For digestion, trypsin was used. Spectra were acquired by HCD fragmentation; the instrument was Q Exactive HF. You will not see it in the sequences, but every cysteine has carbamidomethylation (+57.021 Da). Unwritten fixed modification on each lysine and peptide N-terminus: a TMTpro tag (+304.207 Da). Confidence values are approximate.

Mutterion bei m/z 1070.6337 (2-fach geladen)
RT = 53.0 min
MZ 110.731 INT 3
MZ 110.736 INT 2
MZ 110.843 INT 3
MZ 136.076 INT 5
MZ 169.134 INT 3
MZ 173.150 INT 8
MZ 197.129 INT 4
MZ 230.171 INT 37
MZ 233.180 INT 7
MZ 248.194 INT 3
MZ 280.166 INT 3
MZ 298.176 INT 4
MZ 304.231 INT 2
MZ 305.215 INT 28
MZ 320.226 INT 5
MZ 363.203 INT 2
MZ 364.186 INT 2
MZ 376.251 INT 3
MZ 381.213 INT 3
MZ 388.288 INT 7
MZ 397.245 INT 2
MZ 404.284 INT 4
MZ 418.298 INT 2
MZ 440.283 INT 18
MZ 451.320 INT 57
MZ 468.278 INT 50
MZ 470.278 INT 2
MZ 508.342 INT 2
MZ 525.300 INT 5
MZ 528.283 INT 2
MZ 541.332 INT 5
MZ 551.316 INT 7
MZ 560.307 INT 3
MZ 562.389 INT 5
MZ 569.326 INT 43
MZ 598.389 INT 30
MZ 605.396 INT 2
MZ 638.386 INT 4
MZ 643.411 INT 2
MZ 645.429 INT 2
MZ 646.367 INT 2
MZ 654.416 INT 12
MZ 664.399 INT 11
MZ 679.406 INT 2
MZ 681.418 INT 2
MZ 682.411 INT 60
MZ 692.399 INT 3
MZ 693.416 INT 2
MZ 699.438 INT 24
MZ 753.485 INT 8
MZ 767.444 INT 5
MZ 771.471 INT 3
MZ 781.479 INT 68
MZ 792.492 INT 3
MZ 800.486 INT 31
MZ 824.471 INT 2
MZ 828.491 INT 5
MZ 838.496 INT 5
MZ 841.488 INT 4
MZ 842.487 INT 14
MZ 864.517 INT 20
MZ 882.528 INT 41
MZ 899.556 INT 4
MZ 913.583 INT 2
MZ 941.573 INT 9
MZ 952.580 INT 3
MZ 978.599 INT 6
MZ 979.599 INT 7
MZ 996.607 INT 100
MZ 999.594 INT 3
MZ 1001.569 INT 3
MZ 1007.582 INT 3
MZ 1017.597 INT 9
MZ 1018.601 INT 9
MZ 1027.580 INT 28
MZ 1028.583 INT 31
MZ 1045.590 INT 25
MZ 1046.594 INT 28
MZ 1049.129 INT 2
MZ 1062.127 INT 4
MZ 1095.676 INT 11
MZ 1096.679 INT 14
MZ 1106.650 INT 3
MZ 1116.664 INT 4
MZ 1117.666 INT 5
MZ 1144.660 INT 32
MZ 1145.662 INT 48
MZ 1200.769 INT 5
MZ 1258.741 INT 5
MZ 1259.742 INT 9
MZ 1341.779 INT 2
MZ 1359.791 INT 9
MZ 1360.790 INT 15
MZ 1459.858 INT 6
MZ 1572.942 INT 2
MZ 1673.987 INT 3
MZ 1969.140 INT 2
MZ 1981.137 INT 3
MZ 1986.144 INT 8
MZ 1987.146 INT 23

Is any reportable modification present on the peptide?
No, none.

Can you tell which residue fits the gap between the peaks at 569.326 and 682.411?
Delta = 113.085; match: leucine or isoleucine (L/I) (residue mass 113.084).

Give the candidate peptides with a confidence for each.
YTLVTYVPVTTFK
Confidence: confident, 99%

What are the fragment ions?
996.607: y6, 781.479: b4, 682.411: b3, 451.320: y1, 468.278: b1, 569.326: b2, 882.528: b5, 1144.660: b7, 800.486: y4, 1028.583: b6-H2O isotope, 598.389: y2, 1027.580: b6-H2O, 1046.594: b6 isotope, 305.215: tag ion, 1045.590: b6, 699.438: y3, 864.517: b5-H2O, 440.283: a1, 1096.679: y7 isotope, 654.416: a3, 1095.676: y7, 664.399: b3-H2O, 1018.601: a6 isotope, 1017.597: a6, 1359.791: y9, 753.485: a4, 551.316: b2-H2O, 979.599: y6-H2O isotope, 978.599: y6-H2O, 828.491: y12-NH3²⁺, 136.076: Y immonium, 1258.741: y8, 1117.666: a7 isotope, 541.332: a2, 197.129: internal VP, 1062.127: p-NH3²⁺, 899.556: y5, 1116.664: a7, 298.176: internal PVT, 169.134: internal VP-CO, 280.166: internal PVT-H2O, 1341.779: y9-H2O, 364.186: internal VTY, 397.245: internal VPVT

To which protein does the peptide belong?
Large ribosomal subunit protein eL31 (RPL31, P62899), residues 103 to 115.

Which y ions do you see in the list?
y1, y2, y3, y4, y5, y6, y7, y8 and y9.

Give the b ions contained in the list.
b1, b2, b3, b4, b5, b6 and b7.